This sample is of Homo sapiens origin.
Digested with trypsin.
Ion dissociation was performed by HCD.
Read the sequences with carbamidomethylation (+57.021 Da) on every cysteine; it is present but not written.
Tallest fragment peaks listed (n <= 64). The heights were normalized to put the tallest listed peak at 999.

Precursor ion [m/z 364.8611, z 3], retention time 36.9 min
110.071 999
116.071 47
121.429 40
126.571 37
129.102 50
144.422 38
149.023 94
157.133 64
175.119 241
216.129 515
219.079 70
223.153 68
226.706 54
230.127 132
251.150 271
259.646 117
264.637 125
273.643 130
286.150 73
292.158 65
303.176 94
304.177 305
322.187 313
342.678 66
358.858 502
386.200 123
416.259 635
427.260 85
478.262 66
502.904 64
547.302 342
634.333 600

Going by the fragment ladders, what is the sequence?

The uncharged mass of the precursor at m/z 364.8611 (3+) is 1091.561 Da.

The y ladder begins at 19.018 (water plus a proton) and is read from the C-terminus:
y1 175.119: +156.101 = R
y2 303.176: +128.057 = Q
y3 416.259: +113.083 = L/I
y4 547.302: +131.043 = M
y5 634.333: +87.031 = S
Subtracting the last y ion from MH+: 458.24 = an unresolved gap

The b ladder begins at 1.007 (a proton) and is read from the N-terminus:
b2 251.150: +250.143 = a gap consistent with H + L/I
b3 322.187: +71.037 = A

Between the cleavages of b 322.187 and y 634.333, by the precursor mass: 137.06 = H

Together the steps give <gap 250.143>AHSMLQR, with each open stretch written as its mass. L stands for leucine or isoleucine, which have the same mass.

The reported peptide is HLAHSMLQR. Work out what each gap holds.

HL weighs 250.143, for the gap of 250.143.
Calculated mass 1091.566 Da; observed 1091.561 Da.

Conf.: 99%
Marked peaks:
175.119 y1 +R
303.176 y2 +Q
416.259 y3 +L
547.302 y4 +M
634.333 y5 +S
386.200 y6++ +H
478.262 y8++ +LA
251.150 b2 +HL
322.187 b3 +A
230.127 b4++ +H
273.643 b5++ +S
286.150 y2-NH3
304.177 b3-H2O
264.637 b5-H2O++
223.153 a2
358.858 prec-H2O+++
219.079 int(SM)
110.071 imm(H)